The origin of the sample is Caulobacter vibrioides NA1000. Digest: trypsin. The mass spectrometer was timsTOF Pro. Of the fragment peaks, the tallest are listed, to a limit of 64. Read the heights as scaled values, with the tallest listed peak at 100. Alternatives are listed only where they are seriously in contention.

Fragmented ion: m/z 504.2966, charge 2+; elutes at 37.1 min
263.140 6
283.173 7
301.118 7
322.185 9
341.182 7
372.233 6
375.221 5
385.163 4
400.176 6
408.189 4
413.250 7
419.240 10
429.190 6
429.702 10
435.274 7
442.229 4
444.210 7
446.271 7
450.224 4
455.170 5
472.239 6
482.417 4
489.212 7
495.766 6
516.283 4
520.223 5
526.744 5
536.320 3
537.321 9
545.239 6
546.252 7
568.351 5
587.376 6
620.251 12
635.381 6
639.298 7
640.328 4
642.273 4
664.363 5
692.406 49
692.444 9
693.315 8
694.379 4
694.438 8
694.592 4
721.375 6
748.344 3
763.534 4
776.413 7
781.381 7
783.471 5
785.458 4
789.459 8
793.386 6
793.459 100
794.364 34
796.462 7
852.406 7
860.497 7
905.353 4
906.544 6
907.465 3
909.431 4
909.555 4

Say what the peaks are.
322.185 (y2), 435.274 (y3), 536.320 (y4), 635.381 (y5), 692.406 (y6), 793.459 (y7), 906.544 (y8)

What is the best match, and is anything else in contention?
TITGVTIFR
Posterior probability: 99%

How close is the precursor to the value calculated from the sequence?
The deviation from the calculated m/z of 504.2978 is -2.5 ppm.

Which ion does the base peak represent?
The peak at m/z 793.459 is assigned to y7, which represents the last 7 residues (TGVTIFR), charge 1+.

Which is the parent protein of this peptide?
YjgP/YjgQ family membrane permease (CCNA_01213, A0A0H3C5Z4), residues 167 to 175.

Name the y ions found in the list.
y2, y3, y4, y5, y6, y7 and y8.